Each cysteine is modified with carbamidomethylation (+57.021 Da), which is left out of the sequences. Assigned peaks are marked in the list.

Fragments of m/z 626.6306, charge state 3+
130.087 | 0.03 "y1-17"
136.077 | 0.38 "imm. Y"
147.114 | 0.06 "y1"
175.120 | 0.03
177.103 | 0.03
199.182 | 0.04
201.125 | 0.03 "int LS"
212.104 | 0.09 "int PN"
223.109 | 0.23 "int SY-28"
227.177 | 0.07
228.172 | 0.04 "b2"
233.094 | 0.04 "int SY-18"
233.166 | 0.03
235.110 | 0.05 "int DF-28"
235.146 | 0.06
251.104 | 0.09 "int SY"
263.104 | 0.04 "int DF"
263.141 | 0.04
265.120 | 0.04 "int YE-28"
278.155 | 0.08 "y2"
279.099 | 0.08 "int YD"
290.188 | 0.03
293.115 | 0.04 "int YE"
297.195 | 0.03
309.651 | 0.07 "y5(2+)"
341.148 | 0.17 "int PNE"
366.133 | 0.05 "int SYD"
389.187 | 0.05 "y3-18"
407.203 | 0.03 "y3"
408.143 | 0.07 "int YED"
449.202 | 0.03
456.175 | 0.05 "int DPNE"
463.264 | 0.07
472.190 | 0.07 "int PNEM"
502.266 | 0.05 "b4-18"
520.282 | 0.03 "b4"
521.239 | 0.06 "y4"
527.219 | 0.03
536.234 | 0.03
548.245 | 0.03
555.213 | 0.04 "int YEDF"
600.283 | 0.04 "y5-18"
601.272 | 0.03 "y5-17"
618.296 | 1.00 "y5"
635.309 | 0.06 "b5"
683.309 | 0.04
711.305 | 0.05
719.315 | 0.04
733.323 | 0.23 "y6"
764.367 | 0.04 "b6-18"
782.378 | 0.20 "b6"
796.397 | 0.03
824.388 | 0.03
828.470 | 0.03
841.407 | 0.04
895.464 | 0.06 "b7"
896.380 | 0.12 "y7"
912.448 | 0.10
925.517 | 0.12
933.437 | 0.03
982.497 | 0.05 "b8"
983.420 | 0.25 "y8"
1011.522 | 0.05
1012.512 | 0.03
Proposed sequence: VKYEDFLSYDPNEMK [confident, 99%]
Mods: none
Monoisotopic mass: 1876.8553 Da
Precursor error: +7.8 ppm
Explained intensity: 78%
Backbone bonds with an ion: 12 of 14
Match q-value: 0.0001

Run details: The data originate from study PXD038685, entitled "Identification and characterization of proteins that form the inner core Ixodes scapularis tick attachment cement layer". Organisms in this study: Ixodes scapularis and Oryctolagus cuniculus. The study identifies proteins forming the inner core layer of Ixodes scapularis attachment cement, aiming to find targets whose disruption would prevent tick feeding. Cement was isolated by laser-capture microdissection from cryosections of rabbit skin biopsies at sites where adult female ticks had been attached for 6 h or 24 h, and proteins were identified by LC-MS/MS, with unfed tick mouthparts used for comparison. Recorded for this sample: extract: urea protein extract, trypsin digest. Digestion protease: trypsin. Measurements were performed with Q Exactive HF as the instrument.